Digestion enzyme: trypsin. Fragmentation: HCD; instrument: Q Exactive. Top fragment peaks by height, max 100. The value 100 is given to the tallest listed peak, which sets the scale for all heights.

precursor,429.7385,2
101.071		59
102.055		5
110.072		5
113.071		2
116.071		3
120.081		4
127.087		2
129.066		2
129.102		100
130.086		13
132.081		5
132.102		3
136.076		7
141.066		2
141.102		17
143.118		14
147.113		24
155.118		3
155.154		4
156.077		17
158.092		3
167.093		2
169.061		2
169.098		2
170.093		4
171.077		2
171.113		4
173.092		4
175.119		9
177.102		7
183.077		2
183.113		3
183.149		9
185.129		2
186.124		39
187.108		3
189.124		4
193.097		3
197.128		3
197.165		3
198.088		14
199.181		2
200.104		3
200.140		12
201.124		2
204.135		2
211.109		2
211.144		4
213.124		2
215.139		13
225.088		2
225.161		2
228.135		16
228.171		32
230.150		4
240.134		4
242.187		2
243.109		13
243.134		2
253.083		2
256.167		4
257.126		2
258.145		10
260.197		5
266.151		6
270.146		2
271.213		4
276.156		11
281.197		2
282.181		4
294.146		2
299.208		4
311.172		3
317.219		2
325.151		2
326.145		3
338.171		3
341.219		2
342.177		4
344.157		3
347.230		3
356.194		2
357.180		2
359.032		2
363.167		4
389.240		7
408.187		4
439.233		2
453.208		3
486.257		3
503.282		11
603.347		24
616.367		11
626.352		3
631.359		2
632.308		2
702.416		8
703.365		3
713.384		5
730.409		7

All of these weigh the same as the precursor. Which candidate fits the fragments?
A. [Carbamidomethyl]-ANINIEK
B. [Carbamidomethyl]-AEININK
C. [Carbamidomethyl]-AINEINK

Candidate A, [Carbamidomethyl]-ANINIEK. Matched fragment ions of the b and y series: 9 for A, 3 for B and 5 for C.

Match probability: 90%
Annotation: 101.071 a1 | 102.055 E immonium | 129.066 b1 | 129.102 y1-H2O | 130.086 y1-NH3 | 147.113 y1 | 243.109 b2 | 258.145 y2-H2O | 276.156 y2 | 341.219 int(INI) | 342.177 int(NIN) | 356.194 b3 | 357.180 int(NIE) | 389.240 y3 | 453.208 b4-NH3 | 486.257 y4-NH3 | 503.282 y4 | 616.367 y5 | 713.384 y6-NH3 | 730.409 y6